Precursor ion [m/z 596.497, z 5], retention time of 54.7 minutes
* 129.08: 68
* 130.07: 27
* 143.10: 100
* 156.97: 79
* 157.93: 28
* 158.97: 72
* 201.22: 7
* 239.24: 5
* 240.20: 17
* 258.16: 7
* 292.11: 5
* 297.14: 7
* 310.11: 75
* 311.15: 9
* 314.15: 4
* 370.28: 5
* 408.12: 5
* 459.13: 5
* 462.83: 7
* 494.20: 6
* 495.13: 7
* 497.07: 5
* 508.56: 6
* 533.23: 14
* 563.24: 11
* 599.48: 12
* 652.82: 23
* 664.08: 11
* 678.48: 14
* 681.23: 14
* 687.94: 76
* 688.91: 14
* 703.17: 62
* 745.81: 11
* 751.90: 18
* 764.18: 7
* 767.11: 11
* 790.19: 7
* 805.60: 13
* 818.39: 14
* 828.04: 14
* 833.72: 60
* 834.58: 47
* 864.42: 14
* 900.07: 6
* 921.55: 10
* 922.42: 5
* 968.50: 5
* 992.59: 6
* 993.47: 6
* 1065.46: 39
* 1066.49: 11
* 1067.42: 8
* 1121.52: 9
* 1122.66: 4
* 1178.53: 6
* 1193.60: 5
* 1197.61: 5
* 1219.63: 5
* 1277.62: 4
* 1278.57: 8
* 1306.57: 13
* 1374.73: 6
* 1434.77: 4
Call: GLSLSRFSWGAEGQKPGFGYGGRASDYK 0.90
Elemental formula: C134H196N38O40
Calculated mass: 2977.4471 Da
Matched intensity: 42%
Backbone bonds with an ion: 6 of 27
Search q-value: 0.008
Order not shown by the fragments: G1-S3, L4-E12, G13-Q14, P16-G22, R23-D26, Y27-K28
Fragment matches: 143.10 a2+; 687.94 y13++; 310.11 y2+; 158.97 immonium W; 129.08 y1-H2O+; 751.90 y14++; 240.20 b3-H2O+; 864.42 y24-H2O+++ or y24-NH3+++; 563.24 y16+++; 495.13 y4-NH3+; 258.16 b3+; 900.07 y17-H2O++; 1374.73 y13+; 494.20 y4-H2O+; 408.12 y3-NH3+; 370.28 y6++

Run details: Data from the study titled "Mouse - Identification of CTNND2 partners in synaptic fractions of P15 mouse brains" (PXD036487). In terms of species, the sample is from Mus musculus. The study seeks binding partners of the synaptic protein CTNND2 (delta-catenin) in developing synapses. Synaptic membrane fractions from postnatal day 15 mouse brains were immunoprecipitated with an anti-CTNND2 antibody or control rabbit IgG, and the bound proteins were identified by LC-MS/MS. Conditions of this sample: strain: Swiss; material: brain synaptic membrane fraction; time: postnatal day 15. Protease used: trypsin. Peptides were fragmented with HCD and the spectra were recorded on Orbitrap Fusion. Fragments were measured at unit resolution, so match them within 0.5 m/z.